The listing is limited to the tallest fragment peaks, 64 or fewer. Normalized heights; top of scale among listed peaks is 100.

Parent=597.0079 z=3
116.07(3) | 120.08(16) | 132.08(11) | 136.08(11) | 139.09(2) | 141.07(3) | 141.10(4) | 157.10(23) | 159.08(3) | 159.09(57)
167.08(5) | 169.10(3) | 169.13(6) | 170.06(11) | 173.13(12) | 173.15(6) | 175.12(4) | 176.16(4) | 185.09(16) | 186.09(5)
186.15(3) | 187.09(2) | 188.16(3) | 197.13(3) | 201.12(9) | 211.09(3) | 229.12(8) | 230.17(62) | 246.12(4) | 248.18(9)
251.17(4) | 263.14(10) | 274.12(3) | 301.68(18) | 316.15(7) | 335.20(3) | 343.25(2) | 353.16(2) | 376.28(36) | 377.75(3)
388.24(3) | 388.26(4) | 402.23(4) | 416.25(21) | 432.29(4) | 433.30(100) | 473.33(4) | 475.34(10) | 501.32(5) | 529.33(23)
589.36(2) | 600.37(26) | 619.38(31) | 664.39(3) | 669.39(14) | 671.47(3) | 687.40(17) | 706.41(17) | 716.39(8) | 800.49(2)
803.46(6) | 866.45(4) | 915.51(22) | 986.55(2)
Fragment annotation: 376.28: y1, 433.30: y2, 619.38: y3, 706.41: y4, 803.46: y5, 402.23: y5++, 416.25: b1, 529.33: b2, 600.37: b3, 687.40: b4, 800.49: b5, 915.51: b6, 986.55: b7, 301.68: y3-NH3++, 669.39: b4-H2O, 388.26: a1, 141.07: internal-AS-H2O, 141.10: internal-AP-CO, 157.10: internal-PS-CO, 159.08: internal-AS, 167.08: internal-PS-H2O, 169.10: internal-AP, 173.13: internal-SL-CO, 185.09: internal-PS, 201.12: internal-SL, 229.12: internal-LD, 246.12: internal-SW-CO, 274.12: internal-SW, 316.15: internal-SLD, 159.09: imm(W), 230.17: cleaved tag
Proposed sequence: (tmt)-WLASLDAPSWGK(tmt) 99%
Error: +2.4 ppm | Intensity explained: 77% | Backbone bonds with an ion: 11 of 11 | Neutral mass: 1788.002 Da | Residues the ladder does not order: none

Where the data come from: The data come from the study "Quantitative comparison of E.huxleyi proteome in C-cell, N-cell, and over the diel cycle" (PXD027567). Sample origin: Emiliania huxleyi. The digest was prepared with trypsin. How were the spectra acquired? On Q Exactive HF, using HCD.